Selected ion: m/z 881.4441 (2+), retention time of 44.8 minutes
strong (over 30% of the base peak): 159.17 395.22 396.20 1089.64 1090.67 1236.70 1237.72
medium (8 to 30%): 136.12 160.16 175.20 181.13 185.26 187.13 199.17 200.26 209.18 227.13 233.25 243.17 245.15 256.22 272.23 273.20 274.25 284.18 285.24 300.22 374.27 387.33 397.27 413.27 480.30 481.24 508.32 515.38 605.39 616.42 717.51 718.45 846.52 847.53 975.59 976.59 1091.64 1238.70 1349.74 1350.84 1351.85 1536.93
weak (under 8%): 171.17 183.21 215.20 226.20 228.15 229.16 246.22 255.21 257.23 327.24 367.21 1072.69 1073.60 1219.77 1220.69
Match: EPWLFNEETTQIVR - almost certain
PTMs: none
Theoretical neutral mass: 1760.8733 Da
Precursor mass error: +0.2 ppm
Explained intensity: 44%
Bond coverage: 12 of 13
Protein's organism: Apis mellifera
Neutral mass: 1760.874 Da
Stretches of unproven order: E1-P2
Peaks accounted for: 159.17 = W immonium, 175.20 = y1, 199.17 = a2, 209.18 = b2-H2O, 227.13 = b2, 256.22 = y2-H2O, 274.25 = y2, 387.33 = y3, 395.22 = b3-H2O, 413.27 = b3, 508.32 = b4-H2O, 515.38 = y4, 616.42 = y5, 717.51 = y6, 846.52 = y7, 975.59 = y8, 1072.69 = y9-NH3, 1089.64 = y9, 1236.70 = y10, 1349.74 = y11

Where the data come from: The analysed material came from Apis mellifera. Conditions of this sample: material: hemocytes; extract: cell-surface tryptic shaving peptides. The peptides result from digestion with trypsin. Instrument: Orbitrap Exploris 240 (fragmentation by HCD). Fragments were measured at unit resolution, so match them within 0.5 m/z.